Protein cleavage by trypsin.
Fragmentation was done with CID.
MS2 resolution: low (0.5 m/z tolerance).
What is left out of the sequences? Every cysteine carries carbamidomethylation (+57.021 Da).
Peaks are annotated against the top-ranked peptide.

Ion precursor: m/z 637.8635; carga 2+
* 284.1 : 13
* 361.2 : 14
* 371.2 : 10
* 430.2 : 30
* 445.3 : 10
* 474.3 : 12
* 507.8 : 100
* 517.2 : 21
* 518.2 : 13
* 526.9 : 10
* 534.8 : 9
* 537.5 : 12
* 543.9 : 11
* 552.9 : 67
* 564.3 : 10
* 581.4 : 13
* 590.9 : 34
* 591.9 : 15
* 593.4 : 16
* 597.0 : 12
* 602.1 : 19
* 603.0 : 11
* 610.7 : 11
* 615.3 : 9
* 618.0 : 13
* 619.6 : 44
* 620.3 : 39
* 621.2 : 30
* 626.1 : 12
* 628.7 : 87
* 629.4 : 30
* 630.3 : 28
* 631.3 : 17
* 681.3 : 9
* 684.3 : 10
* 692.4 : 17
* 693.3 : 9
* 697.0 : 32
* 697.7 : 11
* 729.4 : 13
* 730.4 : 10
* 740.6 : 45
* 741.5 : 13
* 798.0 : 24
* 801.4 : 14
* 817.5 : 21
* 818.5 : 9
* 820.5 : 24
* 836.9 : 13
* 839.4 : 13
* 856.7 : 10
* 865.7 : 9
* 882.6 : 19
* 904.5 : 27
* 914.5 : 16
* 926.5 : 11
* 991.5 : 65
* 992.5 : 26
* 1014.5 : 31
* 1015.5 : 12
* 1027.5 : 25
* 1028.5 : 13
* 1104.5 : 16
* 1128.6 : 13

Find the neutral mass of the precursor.
1273.712 Da, where the mass equals 2 times (m/z − 1.00728).

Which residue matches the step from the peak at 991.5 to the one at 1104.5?
The distance between the peaks is 113.0, which fits the residue mass of leucine or isoleucine (L/I), 113.1.

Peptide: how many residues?
A total of 12 residues.

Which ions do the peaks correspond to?
361.2  y3
474.3  y4
817.5  y7
904.5  y8
991.5  y9
1104.5  y10
552.9  y10^2+
284.1  b3
371.2  b4
801.4  b8
914.5  b9
1027.5  b10
1128.6  b11
430.2  a5
628.7  p-H2O^2+
818.5  y7 13C
992.5  y9 13C
1028.5  b10 13C

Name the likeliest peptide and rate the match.
- GLLSSDEVLLTK: almost certain

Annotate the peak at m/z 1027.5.
Assignment for m/z 1027.5: b10, i.e. the first 10 residues (GLLSSDEVLL), charge 1+.

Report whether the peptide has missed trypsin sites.
There are none.